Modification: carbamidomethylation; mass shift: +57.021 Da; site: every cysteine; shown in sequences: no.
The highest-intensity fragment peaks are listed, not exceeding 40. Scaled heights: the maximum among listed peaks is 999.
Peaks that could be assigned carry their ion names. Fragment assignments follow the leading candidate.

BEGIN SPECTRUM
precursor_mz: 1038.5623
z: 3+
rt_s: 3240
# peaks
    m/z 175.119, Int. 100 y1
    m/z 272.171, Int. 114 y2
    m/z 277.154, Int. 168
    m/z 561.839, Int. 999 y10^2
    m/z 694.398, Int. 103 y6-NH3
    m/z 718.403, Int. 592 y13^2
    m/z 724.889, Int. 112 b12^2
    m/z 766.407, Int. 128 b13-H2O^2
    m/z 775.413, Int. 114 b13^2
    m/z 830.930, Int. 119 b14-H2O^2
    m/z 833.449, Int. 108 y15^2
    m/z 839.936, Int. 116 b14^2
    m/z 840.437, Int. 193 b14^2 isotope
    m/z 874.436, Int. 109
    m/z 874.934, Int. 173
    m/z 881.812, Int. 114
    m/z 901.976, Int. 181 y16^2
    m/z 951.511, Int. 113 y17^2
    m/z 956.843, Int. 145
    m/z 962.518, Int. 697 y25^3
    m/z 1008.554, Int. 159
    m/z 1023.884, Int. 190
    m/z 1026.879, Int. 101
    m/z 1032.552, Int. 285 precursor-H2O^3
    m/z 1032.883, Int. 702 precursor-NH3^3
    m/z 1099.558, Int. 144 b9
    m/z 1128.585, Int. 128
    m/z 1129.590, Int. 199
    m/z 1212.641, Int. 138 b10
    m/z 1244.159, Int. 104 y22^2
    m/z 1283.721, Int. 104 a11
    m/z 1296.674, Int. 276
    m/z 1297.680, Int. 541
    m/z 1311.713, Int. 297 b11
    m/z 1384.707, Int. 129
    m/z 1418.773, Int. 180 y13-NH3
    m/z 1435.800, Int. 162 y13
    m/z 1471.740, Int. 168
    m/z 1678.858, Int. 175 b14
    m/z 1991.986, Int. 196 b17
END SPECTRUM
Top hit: LDLERETIELVHTEPTDVAQLPSRVPR
Probability correct: 0.90
PTMs: none
Matched intensity: 71%
Observed mass: 3112.665 Da
Order not shown by the fragments: L1-D2, L3-R5, E6-E9, P15-D17, V18-V25

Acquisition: organism=Homo sapiens. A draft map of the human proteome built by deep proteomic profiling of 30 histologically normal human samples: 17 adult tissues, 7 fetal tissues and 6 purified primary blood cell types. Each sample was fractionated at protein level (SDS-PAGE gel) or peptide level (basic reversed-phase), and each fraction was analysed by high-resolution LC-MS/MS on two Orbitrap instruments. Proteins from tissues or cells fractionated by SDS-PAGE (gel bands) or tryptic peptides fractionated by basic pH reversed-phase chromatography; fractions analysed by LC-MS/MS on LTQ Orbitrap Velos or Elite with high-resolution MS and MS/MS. Sample details: clinical group: histologically normal; time: fetal; material: testis; extract: basic reversed-phase peptide fractionation; method: basic reversed-phase fractionation, LTQ Orbitrap Elite; fraction: 08. The protease used was trypsin. MS/MS fragmentation: HCD.